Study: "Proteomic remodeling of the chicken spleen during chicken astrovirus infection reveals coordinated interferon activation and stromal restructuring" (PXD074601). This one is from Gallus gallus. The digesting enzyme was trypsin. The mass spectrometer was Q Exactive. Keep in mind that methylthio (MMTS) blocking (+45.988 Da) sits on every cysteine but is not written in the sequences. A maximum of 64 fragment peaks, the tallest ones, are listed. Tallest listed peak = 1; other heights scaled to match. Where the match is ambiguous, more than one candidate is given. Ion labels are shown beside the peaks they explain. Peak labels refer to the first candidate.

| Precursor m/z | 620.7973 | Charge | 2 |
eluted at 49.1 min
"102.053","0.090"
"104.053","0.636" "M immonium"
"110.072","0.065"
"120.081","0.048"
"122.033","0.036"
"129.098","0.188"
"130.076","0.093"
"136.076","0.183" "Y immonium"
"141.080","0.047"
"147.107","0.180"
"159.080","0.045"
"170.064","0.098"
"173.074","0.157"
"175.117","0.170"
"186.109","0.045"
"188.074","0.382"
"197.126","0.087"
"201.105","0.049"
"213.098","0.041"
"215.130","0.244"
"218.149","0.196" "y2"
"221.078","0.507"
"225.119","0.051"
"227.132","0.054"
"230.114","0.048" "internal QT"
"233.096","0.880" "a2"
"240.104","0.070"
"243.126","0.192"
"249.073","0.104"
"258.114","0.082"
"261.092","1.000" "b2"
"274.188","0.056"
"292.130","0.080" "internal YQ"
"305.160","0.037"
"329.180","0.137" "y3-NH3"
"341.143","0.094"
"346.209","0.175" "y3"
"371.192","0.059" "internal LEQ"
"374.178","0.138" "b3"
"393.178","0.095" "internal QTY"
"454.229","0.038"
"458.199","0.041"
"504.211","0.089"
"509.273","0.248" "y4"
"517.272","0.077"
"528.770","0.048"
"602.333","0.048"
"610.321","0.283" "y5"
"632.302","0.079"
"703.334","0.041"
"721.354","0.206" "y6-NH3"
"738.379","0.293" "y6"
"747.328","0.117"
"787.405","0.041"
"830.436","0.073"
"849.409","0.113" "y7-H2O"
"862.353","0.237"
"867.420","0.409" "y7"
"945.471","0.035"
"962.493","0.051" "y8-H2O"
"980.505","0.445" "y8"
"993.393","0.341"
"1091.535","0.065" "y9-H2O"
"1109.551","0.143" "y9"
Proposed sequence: MELEQTYQAK, 0.99
PTMs: none | Calculated mass: 1239.5805 Da | Precursor mass error: -0.4 ppm | Backbone bonds with an ion: 8 of 9 | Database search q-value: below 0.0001 | Measured neutral mass: 1239.580 Da